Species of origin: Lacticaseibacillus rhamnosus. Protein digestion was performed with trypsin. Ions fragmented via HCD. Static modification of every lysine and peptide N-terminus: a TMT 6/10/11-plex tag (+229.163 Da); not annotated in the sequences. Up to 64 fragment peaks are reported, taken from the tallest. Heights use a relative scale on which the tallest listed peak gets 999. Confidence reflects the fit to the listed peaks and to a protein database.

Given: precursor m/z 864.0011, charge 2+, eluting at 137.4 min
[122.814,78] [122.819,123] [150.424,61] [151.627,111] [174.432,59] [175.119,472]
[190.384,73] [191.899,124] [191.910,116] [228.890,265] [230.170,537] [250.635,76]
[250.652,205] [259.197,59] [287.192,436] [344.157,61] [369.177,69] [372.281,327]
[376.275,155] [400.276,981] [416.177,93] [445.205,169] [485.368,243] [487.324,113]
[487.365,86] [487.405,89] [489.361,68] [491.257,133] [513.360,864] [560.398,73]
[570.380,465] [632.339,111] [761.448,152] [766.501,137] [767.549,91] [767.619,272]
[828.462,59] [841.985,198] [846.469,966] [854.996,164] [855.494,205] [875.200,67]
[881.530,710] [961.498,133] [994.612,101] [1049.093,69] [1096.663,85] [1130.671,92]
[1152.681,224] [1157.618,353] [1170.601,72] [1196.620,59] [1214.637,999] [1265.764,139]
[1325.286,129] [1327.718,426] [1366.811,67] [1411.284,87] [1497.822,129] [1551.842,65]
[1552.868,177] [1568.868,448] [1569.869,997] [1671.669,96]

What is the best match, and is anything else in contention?
GLIGPVDLTGITGER
Est. probability: 0.99
Alternatives: nothing close

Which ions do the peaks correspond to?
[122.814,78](unknown) [122.819,123](unknown) [150.424,61](unknown) [151.627,111](unknown) [174.432,59](unknown) [175.119,472](y1)
[190.384,73](unknown) [191.899,124](unknown) [191.910,116](unknown) [228.890,265](unknown) [230.170,537](cleaved tag) [250.635,76](unknown)
[250.652,205](unknown) [259.197,59](a1) [287.192,436](b1) [344.157,61](y3-NH3) [369.177,69](int(GPVD)) [372.281,327](a2)
[376.275,155](unknown) [400.276,981](b2) [416.177,93](unknown) [445.205,169](y4-NH3) [485.368,243](a3) [487.324,113](unknown)
[487.365,86](unknown) [487.405,89](unknown) [489.361,68](unknown) [491.257,133](unknown) [513.360,864](b3) [560.398,73](unknown)
[570.380,465](b4) [632.339,111](y6) [761.448,152](unknown) [766.501,137](b6) [767.549,91](unknown) [767.619,272](unknown)
[828.462,59](y8-H2O) [841.985,198](unknown) [846.469,966](y8) [854.996,164](parent-H2O++) [855.494,205](parent-H2O++ 13C) [875.200,67](unknown)
[881.530,710](b7) [961.498,133](y9) [994.612,101](b8) [1049.093,69](unknown) [1096.663,85](unknown) [1130.671,92](unknown)
[1152.681,224](b10) [1157.618,353](y11) [1170.601,72](unknown) [1196.620,59](y12-H2O) [1214.637,999](y12) [1265.764,139](b11)
[1325.286,129](unknown) [1327.718,426](y13) [1366.811,67](b12) [1411.284,87](unknown) [1497.822,129](unknown) [1551.842,65](unknown)
[1552.868,177](b14) [1568.868,448](unknown) [1569.869,997](unknown) [1671.669,96](unknown)

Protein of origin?
Ornithine decarboxylase (CYJ91_00985, A0AAP8LWL3), residues 242 to 256 (not unique: other genes encoding it, 3).

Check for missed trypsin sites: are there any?
The peptide contains none.